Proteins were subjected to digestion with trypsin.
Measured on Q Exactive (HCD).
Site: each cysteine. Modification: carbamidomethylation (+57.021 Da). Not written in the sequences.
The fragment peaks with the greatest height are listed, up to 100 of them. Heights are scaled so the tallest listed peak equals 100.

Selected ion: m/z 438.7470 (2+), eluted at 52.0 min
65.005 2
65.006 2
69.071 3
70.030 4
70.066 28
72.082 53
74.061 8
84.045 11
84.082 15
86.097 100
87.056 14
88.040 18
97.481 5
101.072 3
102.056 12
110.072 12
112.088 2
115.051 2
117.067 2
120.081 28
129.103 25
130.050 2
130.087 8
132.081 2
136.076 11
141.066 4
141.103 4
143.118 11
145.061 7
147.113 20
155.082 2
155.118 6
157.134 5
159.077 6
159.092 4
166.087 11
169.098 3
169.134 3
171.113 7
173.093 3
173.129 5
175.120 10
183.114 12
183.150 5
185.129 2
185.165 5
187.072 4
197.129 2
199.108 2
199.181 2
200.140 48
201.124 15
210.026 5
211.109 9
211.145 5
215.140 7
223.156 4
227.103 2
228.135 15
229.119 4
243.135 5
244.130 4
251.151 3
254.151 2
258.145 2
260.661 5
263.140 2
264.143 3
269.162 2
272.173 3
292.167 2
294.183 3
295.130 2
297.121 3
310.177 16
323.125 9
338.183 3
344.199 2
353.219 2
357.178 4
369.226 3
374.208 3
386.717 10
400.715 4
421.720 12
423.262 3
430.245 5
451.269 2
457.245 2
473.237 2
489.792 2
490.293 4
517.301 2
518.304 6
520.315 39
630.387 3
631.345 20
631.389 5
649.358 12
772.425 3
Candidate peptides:
  NLEPIYK (98%)
Calculated mass: 875.4753 Da
Matched intensity: 52%
Peak labels: 70.066 = P immonium, 84.045 = E-H2O immonium, 84.082 = K-NH3 immonium, 86.097 = L/I immonium, 87.056 = a1, 102.056 = E immonium, 129.103 = y1-H2O, 130.087 = y1-NH3, 136.076 = Y immonium, 147.113 = y1, 183.150 = PI-CO internal, 199.108 = EP-CO internal, 200.140 = a2, 211.109 = b2-NH3, 211.145 = PI internal, 215.140 = LE-CO internal, 227.103 = EP internal, 228.135 = b2, 243.135 = LE internal, 260.661 = y4^2, 292.167 = y2-H2O, 310.177 = y2, 357.178 = b3, 374.208 = PIY internal, 423.262 = y3, 520.315 = y4, 631.345 = y5-H2O, 649.358 = y5